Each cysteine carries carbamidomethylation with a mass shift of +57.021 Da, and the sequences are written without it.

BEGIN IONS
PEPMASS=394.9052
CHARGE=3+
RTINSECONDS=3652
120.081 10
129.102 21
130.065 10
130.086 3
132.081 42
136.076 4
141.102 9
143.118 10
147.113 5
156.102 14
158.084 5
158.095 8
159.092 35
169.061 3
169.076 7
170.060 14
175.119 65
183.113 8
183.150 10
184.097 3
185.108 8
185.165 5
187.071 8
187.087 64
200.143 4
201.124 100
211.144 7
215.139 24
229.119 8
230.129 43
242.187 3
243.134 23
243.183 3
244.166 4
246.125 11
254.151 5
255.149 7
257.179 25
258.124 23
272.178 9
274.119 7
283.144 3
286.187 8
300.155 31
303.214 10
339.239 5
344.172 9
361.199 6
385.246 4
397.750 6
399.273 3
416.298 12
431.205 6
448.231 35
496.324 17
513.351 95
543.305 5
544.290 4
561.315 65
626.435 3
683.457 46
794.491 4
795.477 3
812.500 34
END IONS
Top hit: AWIEGIPLKR - very strong, 99%
PTMs: none; Formula: C56H91N15O13; Precursor error: +1.4 ppm; Matched intensity: 51%; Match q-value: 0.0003; Protein: 3-oxoacyl-[acyl-carrier-protein] reductase (fabG, Q73Q46); Residues: 203-212; Neutral mass: 1181.694 Da; Order not fixed by the main ion series: A1-W2
Peak labels: {"175.119": "y1", "303.214": "y2", "416.298": "y3", "513.351": "y4", "257.179": "y4++", "626.435": "y5", "683.457": "y6", "812.500": "y7", "258.124": "b2", "158.095": "y1-NH3", "286.187": "y2-NH3", "399.273": "y3-NH3", "496.324": "y4-NH3", "794.491": "y7-H2O", "795.477": "y7-NH3", "397.750": "y7-H2O++", "230.129": "a2", "169.061": "int. EG-H2O", "183.150": "int. IP-CO", "187.071": "int. EG", "211.144": "int. IP", "215.139": "int. IE-CO", "242.187": "int. LK", "243.134": "int. IE", "300.155": "int. IEG", "339.239": "int. PLK", "159.092": "imm W"}

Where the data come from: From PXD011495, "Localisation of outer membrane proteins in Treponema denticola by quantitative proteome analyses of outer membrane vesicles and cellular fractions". Organism(s): Treponema denticola ATCC 35405. Recorded for this sample: strain: ATCC 35405. Enzyme: trypsin. Fragmentation was carried out by HCD, with Q Exactive as the instrument.